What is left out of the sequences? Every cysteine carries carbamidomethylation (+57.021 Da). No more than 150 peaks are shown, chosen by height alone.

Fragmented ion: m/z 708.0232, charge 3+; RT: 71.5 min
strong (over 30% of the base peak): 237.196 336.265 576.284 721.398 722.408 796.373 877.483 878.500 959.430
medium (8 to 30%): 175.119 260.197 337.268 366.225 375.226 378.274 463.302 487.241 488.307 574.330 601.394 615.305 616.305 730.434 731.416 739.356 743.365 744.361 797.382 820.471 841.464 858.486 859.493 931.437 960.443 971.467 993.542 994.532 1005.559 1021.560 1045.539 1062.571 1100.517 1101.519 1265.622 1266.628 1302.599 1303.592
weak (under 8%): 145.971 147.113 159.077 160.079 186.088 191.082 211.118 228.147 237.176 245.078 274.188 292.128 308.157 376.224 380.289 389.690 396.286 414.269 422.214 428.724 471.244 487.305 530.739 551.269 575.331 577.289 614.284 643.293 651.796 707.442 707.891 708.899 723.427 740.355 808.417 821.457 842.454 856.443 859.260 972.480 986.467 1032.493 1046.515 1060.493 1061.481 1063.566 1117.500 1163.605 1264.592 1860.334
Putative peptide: (+43.01)-RYNVYGYTGQGVFSNVVR
Match probability: 99%
Precursor mass error: +4.0 ppm | Source protein: Serine/threonine-protein kinase PRP4 homolog (PRP4K, Q13523) | Organism: Homo sapiens | Residues the ladder does not order: R1-V4, N15-V16
Interpreted peaks:
ion	m/z
y1 +R	175.119
y2 +V	274.188
y4 +NV	487.305
y5 +S	574.330
y6 +F	721.398
y7 +V	820.471
y8 +G	877.483
y9 +Q	1005.559
y10 +G	1062.571
y11 +T	1163.605
b4	576.284
b5 +Y	739.356
b6 +G	796.373
b7 +Y	959.430
b8 +T	1060.493
b8^2+	530.739
b9 +G	1117.500
b11 +QG	1302.599
b11^2+	651.796
y10-NH3	1045.539
b6-H2O^2+	389.690
b10-H2O^2+	614.284
b11-NH3^2+	643.293
a7	931.437
a8	1032.493
TG internal	159.077
GQ internal	186.088
y5 iso1	575.331
b4 iso1	577.289
y6 iso1	722.408
b5 iso1	740.355
b6 iso1	797.382
y10 iso1	1063.566
b11 iso1	1303.592

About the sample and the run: Sample from Homo sapiens. The proteins were cleaved with trypsin. The fragments were produced by HCD.